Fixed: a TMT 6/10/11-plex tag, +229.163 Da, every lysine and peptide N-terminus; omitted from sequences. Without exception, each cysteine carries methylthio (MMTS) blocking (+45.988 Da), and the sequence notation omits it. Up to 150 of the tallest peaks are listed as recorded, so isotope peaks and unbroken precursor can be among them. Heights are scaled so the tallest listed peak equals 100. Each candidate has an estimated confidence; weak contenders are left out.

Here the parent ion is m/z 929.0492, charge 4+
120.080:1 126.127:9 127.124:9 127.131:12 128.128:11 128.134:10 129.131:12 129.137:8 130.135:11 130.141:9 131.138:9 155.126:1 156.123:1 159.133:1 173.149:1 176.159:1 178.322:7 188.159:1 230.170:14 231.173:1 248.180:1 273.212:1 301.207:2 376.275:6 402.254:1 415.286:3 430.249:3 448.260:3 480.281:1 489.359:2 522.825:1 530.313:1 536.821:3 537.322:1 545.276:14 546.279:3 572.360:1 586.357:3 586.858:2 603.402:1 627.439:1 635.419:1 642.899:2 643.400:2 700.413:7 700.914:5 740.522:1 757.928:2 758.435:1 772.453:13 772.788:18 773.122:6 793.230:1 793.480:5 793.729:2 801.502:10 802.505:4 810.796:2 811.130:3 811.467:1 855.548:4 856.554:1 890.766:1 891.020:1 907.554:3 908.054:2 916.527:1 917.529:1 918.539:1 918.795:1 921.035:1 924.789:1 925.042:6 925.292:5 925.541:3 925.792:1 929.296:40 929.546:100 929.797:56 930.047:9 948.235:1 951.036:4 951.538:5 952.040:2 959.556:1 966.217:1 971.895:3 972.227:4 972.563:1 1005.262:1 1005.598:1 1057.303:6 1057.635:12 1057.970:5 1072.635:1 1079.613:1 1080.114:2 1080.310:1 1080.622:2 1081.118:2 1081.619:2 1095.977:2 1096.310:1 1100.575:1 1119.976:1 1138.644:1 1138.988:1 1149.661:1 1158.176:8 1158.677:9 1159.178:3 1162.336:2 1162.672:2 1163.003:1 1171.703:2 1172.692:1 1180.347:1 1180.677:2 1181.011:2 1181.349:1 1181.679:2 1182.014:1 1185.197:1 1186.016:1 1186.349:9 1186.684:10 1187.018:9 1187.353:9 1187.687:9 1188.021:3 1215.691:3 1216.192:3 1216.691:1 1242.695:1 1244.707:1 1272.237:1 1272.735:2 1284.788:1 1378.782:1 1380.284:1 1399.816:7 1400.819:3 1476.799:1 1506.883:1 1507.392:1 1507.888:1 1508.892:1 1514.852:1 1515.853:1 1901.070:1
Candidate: AEN[+0.9840]GKLVINGKPITIFQERDPTNIK (98%)
Mods: deamidation on N3
Calculated monoisotopic mass: 3712.1699 Da
Intensity explained: 37%
Measured neutral mass: 3712.168 Da
Identified fragments:
ion	m/z
imm F	120.080
tag reporter	126.127
tag reporter	127.124
tag reporter	127.131
tag reporter	128.128
tag reporter	128.134
tag reporter	129.131
tag reporter	129.137
tag reporter	130.135
tag reporter	130.141
tag reporter	131.138
intact tag	230.170
intact tag 13C	231.173
a1	273.212
b1	301.207
y1	376.275
a2	402.254
b2	430.249
b5^2	480.281
y2	489.359
int N[+0.9840]GK	530.313
b6^2	536.821
b6^2 13C	537.322
b3	545.276
b3 13C	546.279
b7^2	586.357
b7^2 13C	586.858
y3	603.402
int GKLV	627.439
b8^2	642.899
int N[+0.9840]GKL	643.400
y16^3	772.453
y16^3 13C	772.788
y16^3 13C2	773.122
y5	801.502
y5 13C	802.505
y6	916.527
y6 13C	917.529
precursor-NH3^4	924.789
y14^2	951.036
y14^2 13C	951.538
y14^2 13C2	952.040
b5	959.556
b6	1072.635
y16-NH3^2	1149.661
y16^2	1158.176
y16^2 13C	1158.677
y16^2 13C2	1159.178
b7	1171.703
b8	1284.788
y10	1476.799
y14	1901.070

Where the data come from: Sampled organism(s): Mus musculus. Sample details: strain: C57BL/6J; material: quadriceps muscle; extract: TiO2 phosphopeptide enrichment (acetyl-lysine flow-through); sex: female; mixed groups: young, aged, aged + Corylin, pooled reference. The proteins were cleaved with trypsin. MS used: Orbitrap Fusion Lumos.